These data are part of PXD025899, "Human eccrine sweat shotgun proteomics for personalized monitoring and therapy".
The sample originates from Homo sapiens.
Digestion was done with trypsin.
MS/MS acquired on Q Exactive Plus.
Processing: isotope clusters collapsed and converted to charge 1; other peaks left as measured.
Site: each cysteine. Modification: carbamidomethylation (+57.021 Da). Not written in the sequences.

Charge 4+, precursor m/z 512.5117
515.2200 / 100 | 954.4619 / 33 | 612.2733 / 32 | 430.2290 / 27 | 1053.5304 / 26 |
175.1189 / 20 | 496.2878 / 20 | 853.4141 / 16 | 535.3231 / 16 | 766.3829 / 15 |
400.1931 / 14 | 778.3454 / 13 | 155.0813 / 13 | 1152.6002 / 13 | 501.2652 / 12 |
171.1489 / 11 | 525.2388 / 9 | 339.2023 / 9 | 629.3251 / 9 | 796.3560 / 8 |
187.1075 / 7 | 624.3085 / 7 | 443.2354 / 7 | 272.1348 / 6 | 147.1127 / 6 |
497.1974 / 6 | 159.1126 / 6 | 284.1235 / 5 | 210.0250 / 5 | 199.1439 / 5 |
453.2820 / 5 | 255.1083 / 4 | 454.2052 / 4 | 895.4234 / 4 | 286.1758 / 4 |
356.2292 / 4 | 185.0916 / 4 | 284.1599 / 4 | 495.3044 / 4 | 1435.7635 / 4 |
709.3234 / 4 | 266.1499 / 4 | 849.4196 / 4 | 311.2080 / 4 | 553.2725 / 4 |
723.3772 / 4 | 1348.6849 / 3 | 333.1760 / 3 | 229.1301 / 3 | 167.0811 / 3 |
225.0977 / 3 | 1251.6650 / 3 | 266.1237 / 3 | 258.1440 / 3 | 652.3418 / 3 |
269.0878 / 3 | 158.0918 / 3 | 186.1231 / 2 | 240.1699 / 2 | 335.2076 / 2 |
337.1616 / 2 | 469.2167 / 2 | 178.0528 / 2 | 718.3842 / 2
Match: DRQDPPSVVVTSHQAPGEK, 98%
Mods: none | Formula: C86H139N27O31 | Share of listed intensity explained: 75% | Bonds covered: 16 of 18 | Protein: Zinc-alpha-2-glycoprotein (AZGP1, P25311) | Measured neutral mass: 2046.018 Da | Specificity: one end was not made by the enzyme | Order not fixed by the main ion series: D1-R2, G17-E18
Peak identities: 147.1127 -> y(1)+; 333.1760 -> y(3)+; 430.2290 -> y(4)+; 501.2652 -> y(5)+; 629.3251 -> y(6)+; 766.3829 -> y(7)+; 853.4141 -> y(8)+; 954.4619 -> y(9)+; 1053.5304 -> y(10)+; 1152.6002 -> y(11)+; 1251.6650 -> y(12)+; 1435.7635 -> y(14)+; 718.3842 -> y(14)++; 272.1348 -> b(2)+; 400.1931 -> b(3)+; 515.2200 -> b(4)+; 612.2733 -> b(5)+; 709.3234 -> b(6)+; 796.3560 -> b(7)+; 895.4234 -> b(8)+; 258.1440 -> y(2)-H2O+; 469.2167 -> y(9)-NH3++; 255.1083 -> b(2)-NH3+; 778.3454 -> b(7)-H2O+; 849.4196 -> b(16)-NH3++; 155.0813 -> int(PG); 159.1126 -> int(SV-CO); 167.0811 -> int(PS-H2O); 171.1489 -> int(VV-CO); 185.0916 -> int(PS); 187.1075 -> int(SV); 199.1439 -> int(VV); 225.0977 -> int(SH); 266.1237 -> int(HQ); 266.1499 -> int(PSV-H2O); 284.1235 -> int(PGE); 284.1599 -> int(PSV); 286.1758 -> int(SVV); 337.1616 -> int(HQA); 454.2052 -> int(TSHQ)